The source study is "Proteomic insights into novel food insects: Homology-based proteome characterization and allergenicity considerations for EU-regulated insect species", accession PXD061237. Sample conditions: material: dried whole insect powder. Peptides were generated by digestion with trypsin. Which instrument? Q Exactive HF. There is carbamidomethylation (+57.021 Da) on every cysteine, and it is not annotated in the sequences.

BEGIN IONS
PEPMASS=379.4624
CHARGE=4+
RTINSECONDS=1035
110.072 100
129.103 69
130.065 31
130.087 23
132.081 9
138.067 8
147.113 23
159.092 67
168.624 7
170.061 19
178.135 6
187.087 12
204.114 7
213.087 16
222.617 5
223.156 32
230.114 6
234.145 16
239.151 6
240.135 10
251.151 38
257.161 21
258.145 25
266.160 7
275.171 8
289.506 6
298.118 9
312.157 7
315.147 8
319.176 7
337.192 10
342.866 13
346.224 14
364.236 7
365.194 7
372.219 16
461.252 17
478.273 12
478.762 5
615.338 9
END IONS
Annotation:
147.113 → y1+
275.171 → y2+
461.252 → y3+
251.151 → b2+
364.236 → b3+
478.273 → b4+
615.338 → b5+
372.219 → b6++
319.176 → b8+++
129.103 → y1-H2O+
130.087 → y1-NH3+
257.161 → y2-H2O+
258.145 → y2-NH3+
222.617 → y3-NH3++
346.224 → b3-H2O+
223.156 → a2+
213.087 → int(PD)
266.160 → int(HK)
312.157 → int(PDV)
315.147 → int(WQ)
365.194 → int(INH)
110.072 → immonium H
159.092 → immonium W
Match: HLINHKPDVWQK
Confidence in the match: 99%
PTMs: none
Molecular formula: C70H107N21O17
Monoisotopic mass: 1513.8154 Da
Residues the ladder does not order: H1-L2, P7-D8